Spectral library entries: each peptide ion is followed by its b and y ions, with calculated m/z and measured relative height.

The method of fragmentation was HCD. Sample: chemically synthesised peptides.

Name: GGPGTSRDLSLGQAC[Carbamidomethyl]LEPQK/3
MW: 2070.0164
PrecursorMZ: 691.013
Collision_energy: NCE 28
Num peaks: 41
147.11 10 y1
212.10 4 b3
269.12 6 b4
275.17 5 y2
370.17 4 b5
372.22 100 y3
387.69 11 y6++
421.21 2 b9++
423.21 8 y7++
464.73 10 b10++
487.24 6 y8++
501.27 30 y4
515.75 7 y9++
521.27 9 b11++
549.78 12 b12++
572.29 7 y10++
613.31 4 b7
613.81 17 b13++
614.35 26 y5
649.33 16 b14++
728.33 7 b8
729.34 7 b15++
774.38 65 y6
785.89 2 b16++
807.92 2 y14++
841.42 24 b9
845.42 75 y7
850.41 8 b17++
851.43 14 y15++
901.96 13 y16++
928.45 42 b10
930.47 17 y17++
973.48 20 y8
978.99 2 y18++
1030.50 63 y9
1041.53 32 b11
1098.55 24 b12
1143.58 8 y10
1226.61 9 b13
1230.61 6 y11
1297.65 7 b14

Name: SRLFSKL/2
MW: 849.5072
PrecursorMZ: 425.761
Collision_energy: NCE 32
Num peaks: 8
132.10 34 y1
244.14 18 b2
260.20 10 y2
357.22 15 b3
360.21 5 b6++
504.29 54 b4
591.32 100 b5
719.42 52 b6

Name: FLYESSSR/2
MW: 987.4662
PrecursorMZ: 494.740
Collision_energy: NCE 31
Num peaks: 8
175.12 5 y1
261.16 18 b2
349.18 4 y3
364.66 1 y6++
436.22 31 y4
565.26 31 y5
728.32 100 y6
841.41 11 y7